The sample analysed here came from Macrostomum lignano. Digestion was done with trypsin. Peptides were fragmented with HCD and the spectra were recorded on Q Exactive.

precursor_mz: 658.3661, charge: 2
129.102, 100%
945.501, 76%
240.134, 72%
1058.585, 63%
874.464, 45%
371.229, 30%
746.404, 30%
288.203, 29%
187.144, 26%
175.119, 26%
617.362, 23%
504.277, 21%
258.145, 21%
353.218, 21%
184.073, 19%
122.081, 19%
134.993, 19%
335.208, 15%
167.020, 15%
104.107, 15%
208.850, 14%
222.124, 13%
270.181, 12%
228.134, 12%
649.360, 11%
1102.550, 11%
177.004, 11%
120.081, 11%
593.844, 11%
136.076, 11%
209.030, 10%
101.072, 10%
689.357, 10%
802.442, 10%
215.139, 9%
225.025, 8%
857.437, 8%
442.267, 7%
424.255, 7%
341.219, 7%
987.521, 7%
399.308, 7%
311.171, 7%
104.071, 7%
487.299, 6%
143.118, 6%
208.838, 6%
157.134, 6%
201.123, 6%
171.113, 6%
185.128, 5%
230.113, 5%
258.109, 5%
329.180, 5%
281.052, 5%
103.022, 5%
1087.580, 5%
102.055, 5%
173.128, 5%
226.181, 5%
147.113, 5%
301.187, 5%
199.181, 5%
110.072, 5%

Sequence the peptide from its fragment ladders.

The precursor at m/z 658.3661 with charge 2+ has a neutral mass of 1314.718 Da.

y series, read from the C-terminus, beginning at water plus a proton (19.018):
y1 175.119: +156.101 = R
y2 288.203: +113.084 = L/I
y4 504.277: +216.074 = a gap (could be D + T, or E + S, in either order)
y5 617.362: +113.085 = L/I
y6 746.404: +129.042 = E
y7 874.464: +128.060 = Q
y8 945.501: +71.037 = A
y9 1058.585: +113.084 = L/I
Last y ion to MH+: 257.14 = a gap (could be E + K, or R + T, in either order)

b series, N-terminal residue first, counted from a proton (1.007):
b2 258.145: +257.138 = a gap (could be E + K, or R + T, in either order)
b3 371.229: +113.084 = L/I
b4 442.267: +71.038 = A

From these steps alone: <gap 257.138>LAQEL<gap 216.074>LR. Read L as L or I.

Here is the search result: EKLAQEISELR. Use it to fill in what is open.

EK accounts for the 257.138 gap (calc. 257.138).
SE accounts for the 216.074 gap (calc. 216.075).
The whole peptide comes to 1314.714 Da, against 1314.718 measured.

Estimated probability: 0.99
Peak labels: 175.119 = y1 | 288.203 = y2 | 504.277 = y4 | 617.362 = y5 | 746.404 = y6 | 874.464 = y7 | 945.501 = y8 | 1058.585 = y9 | 593.844 = y10^2 | 258.145 = b2 | 371.229 = b3 | 442.267 = b4 | 857.437 = y7-NH3 | 240.134 = b2-H2O | 353.218 = b3-H2O | 424.255 = b4-H2O | 102.055 = a1 | 649.360 = precursor-H2O^2 | 157.134 = int LA-CO | 173.128 = int IS-CO | 185.128 = int LA | 201.123 = int IS | 230.113 = int QE-CO | 258.109 = int QE | 101.072 = imm. Q
Another precursor seems to contribute: TLDGQLSDLQAR (2+), giving 215.139 = b2 | 487.299 = y4 | 689.357 = y6 | 802.442 = y7 | 987.521 = y9 | 1102.550 = y10